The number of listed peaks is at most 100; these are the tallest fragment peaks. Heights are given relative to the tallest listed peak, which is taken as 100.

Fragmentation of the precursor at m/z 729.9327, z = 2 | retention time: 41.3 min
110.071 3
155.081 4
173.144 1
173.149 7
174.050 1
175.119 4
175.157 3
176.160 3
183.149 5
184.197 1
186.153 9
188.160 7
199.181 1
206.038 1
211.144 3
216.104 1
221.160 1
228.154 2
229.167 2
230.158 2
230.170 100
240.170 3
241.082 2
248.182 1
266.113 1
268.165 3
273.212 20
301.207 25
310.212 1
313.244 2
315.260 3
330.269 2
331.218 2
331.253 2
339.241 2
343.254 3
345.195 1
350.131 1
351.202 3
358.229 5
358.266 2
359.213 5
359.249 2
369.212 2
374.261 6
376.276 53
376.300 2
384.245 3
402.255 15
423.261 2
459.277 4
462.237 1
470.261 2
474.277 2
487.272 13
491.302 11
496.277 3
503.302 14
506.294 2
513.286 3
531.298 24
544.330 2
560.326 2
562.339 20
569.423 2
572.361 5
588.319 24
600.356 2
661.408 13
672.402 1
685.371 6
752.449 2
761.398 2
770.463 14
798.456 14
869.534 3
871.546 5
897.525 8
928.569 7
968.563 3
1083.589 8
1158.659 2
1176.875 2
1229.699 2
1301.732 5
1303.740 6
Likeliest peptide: (tmt)-ATEGPIVADK(tmt)
Estimated confidence: confident
Modified residues: a TMT 6/10/11-plex tag on the N-terminus and a TMT 6/10/11-plex tag on K10; Molecular formula: C59[13C]8H113N13[15N]2O20; Calculated monoisotopic mass: 1457.8495 Da; Matched intensity: 75%; Backbone bonds with an ion: 9 of 9; Order taken from the database: none
Fragment assignments: int GP 155.081 | int PI-CO 183.149 | int PI 211.144 | tag ion 230.170 | int GPI 268.165 | a1 273.212 | b1 301.207 | int PIV 310.212 | y1-H2O 358.266 | y1-NH3 359.249 | a2 374.261 | y1 376.276 | b2-H2O 384.245 | b2 402.255 | y2-NH3 474.277 | y2 491.302 | int PIVAD 496.277 | a3 503.302 | b3-H2O 513.286 | b3 531.298 | y3-H2O 544.330 | a4 560.326 | y3 562.339 | b4 588.319 | y4 661.408 | b5 685.371 | a6 770.463 | b6 798.456 | a7 869.534 | y6 871.546 | b7 897.525 | y7 928.569 | b8 968.563 | b9 1083.589 | y9 1158.659

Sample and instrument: The origin of the sample is Lathyrus oleraceus subsp. oleraceus. Conditions of this sample: material: seed protein isolate. Digestion of the proteins employed trypsin. Recorded with HCD fragmentation (instrument: Q Exactive).